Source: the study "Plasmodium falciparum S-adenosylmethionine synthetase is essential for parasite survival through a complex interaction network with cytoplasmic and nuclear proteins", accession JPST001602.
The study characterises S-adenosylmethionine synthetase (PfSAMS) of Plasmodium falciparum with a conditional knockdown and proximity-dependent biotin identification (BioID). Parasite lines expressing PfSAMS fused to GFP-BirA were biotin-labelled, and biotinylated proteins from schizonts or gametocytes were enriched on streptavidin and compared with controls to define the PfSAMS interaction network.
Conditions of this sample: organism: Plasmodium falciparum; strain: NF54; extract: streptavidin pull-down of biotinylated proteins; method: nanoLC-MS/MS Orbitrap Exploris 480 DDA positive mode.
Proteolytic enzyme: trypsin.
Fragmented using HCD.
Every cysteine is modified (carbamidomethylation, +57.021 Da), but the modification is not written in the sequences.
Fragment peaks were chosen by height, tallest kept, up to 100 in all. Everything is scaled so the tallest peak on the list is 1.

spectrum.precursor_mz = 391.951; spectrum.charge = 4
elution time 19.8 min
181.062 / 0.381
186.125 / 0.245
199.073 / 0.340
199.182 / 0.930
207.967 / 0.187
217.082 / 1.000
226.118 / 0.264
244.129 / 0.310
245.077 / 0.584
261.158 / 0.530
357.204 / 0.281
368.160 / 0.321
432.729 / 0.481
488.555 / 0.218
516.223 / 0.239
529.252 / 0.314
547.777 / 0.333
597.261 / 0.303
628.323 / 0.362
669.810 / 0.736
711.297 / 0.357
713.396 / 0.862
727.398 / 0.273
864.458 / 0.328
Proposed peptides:
1. IIDETEHVVHMNK (0.99)
Chemical formula: C67H109N19O22S
Theoretical neutral mass: 1563.7715 Da
Intensity explained: 64%
Cleavages seen: 7 of 12
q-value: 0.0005
Neutral mass: 1563.775 Da
Explained peaks: 261.158 [y2] | 529.252 [y4] | 628.323 [y5] | 727.398 [y6] | 864.458 [y7] | 432.729 [y7++] | 547.777 [y9++] | 669.810 [y11++] | 244.129 [y2-NH3] | 199.182 [a2] | 217.082 [internal-DE-CO] | 245.077 [internal-DE] | 368.160 [internal-TEH]